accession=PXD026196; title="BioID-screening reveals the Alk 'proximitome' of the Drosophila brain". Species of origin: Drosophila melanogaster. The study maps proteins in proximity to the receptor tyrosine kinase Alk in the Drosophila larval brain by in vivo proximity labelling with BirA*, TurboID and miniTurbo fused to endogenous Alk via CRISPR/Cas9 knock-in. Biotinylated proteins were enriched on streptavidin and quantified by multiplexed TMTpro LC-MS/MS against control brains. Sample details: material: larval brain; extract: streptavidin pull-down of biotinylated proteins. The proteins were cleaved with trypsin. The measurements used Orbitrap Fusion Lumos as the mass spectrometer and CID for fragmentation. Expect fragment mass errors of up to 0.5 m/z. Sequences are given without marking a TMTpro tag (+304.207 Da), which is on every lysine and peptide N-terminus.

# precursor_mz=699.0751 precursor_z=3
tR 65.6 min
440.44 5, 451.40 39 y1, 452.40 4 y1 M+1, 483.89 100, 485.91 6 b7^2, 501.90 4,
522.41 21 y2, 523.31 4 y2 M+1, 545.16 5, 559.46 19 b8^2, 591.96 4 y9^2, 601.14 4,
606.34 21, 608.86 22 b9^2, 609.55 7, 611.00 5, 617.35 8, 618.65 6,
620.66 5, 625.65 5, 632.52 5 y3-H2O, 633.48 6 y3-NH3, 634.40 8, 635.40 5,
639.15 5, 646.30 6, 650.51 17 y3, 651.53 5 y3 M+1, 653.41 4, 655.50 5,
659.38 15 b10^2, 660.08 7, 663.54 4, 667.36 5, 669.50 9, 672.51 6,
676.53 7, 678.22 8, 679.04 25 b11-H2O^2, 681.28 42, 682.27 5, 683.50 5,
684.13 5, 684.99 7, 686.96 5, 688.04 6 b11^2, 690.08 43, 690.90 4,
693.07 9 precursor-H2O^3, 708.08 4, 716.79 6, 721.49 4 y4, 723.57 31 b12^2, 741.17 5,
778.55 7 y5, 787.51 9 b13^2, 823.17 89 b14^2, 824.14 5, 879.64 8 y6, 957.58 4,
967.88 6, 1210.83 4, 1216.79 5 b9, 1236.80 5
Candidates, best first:
- ALQPQAGFVTGAQAK	99%
Precursor mass error: -2.3 ppm
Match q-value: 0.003
Observed mass: 2094.203 Da